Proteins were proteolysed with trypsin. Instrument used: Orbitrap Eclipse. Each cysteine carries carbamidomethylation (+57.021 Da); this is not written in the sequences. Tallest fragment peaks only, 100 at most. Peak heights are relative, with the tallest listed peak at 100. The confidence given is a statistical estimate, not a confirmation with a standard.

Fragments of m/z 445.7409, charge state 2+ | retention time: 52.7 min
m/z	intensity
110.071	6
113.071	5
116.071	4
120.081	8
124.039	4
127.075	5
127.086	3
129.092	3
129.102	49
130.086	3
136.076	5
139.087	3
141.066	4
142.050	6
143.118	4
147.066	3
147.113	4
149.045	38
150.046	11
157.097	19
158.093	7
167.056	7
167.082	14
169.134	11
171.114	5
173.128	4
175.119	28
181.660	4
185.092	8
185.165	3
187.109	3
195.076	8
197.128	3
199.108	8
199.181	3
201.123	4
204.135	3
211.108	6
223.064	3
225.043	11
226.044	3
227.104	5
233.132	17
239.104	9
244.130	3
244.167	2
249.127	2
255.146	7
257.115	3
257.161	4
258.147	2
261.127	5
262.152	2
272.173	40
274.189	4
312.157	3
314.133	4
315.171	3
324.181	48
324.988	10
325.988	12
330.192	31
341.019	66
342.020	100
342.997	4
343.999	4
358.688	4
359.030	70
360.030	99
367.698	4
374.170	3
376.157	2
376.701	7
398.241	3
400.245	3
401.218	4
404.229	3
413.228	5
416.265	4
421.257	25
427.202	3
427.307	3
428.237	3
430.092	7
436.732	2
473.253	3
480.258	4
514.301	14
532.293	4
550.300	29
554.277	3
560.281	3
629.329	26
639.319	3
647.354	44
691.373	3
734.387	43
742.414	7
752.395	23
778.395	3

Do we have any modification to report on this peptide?
No, none.

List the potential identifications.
{"GVSPEFVR": 0.99}

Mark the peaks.
immonium F	120.08
a2	129.10
b2-H2O	139.09
b2	157.10
y1-NH3	158.09
y1	175.12
b3	244.13
y2-NH3	257.16
y2	274.19
y5-H2O^2	315.17
y5^2	324.18
y6-H2O^2	358.69
y6^2	367.70
internal PEF	374.17
y3-NH3	404.23
y3	421.26
precursor-H2O^2	436.73
y4-H2O	532.29
y4	550.30
y5	647.35
y6	734.39
Likely interfering peptide: M[+15.9949]LDLEPR (2+, m/z 445.23): b2 261.13, y2 272.17, b3 376.16, y3 401.22, y4 514.30, y5 629.33, y6 742.41